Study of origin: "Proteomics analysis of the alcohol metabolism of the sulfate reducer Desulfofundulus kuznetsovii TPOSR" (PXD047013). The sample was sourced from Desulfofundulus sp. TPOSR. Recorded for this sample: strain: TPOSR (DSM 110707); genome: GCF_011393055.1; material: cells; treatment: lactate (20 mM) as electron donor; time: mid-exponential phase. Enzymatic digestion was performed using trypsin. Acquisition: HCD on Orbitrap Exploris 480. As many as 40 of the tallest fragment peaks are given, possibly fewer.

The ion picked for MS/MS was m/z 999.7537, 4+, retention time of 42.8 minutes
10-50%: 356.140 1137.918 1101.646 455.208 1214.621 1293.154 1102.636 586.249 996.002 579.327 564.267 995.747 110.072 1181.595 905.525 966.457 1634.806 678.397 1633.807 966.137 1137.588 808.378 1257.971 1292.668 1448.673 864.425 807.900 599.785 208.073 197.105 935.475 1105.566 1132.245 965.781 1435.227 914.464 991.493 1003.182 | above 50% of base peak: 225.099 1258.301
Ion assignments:
110.07,immonium H
197.11,a2
225.10,b2
356.14,b3
455.21,b4
564.27,b10^2
579.33,y5
586.25,b5
599.79,b11^2
678.40,y6
864.43,b16^2
905.53,y8
935.48,y17^2
965.78,b27^3
1101.65,y10
1137.59,y32^3
1137.92,y32^3 M+1
1257.97,y35^3
1258.30,y35^3 M+1
1435.23,y27^2
1633.81,y15
1634.81,y15 M+1
Rank 1: SHMVMPHGIHATISDLVTQAHVGMDNDPVNLVFSAVR [90%]
Mods: none
Monoisotopic mass: 3994.9604 Da
Precursor error: +6.3 ppm
Bond coverage: 13 of 36
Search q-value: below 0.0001